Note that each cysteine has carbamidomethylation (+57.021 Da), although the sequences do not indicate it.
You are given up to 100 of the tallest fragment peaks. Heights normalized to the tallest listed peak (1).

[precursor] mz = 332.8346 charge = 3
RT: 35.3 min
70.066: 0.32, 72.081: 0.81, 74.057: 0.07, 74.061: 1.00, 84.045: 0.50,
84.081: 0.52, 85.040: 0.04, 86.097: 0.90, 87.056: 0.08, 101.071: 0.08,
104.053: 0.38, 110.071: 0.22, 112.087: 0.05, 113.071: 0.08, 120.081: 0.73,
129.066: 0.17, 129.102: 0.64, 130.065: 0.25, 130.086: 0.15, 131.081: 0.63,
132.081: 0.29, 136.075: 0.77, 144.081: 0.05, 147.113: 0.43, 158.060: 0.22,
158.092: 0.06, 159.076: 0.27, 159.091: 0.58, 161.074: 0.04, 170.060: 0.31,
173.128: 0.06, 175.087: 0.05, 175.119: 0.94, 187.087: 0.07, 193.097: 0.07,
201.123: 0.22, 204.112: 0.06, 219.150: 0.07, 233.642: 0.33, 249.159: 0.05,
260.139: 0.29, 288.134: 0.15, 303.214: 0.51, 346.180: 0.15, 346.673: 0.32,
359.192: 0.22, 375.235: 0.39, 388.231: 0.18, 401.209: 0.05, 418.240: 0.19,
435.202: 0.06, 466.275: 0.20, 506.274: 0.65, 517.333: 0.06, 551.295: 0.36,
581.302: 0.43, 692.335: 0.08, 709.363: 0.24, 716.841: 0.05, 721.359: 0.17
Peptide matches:
- TWQDYKR (99%)
PTMs: none
Molecular formula: C45H65N13O13
Error: -0.5 ppm
Cleavages seen: 5 of 6
Observed mass: 995.482 Da
Order taken from the database: T1-W2
Assigned peaks: 74.061 = a1, 84.045 = immonium Q-NH3, 84.081 = immonium K-NH3, 101.071 = immonium Q, 112.087 = immonium R-NH3, 136.075 = immonium Y, 158.092 = y1-NH3, 159.091 = immonium W, 175.119 = y1, 233.642 = y3++, 260.139 = a2, 288.134 = b2, 303.214 = y2, 346.180 = y5-H2O++, 346.673 = y5-NH3++, 466.275 = y3, 581.302 = y4, 692.335 = y5-NH3, 709.363 = y5

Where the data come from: The proteins had been digested by trypsin. The mass spectrometer was Q Exactive Plus.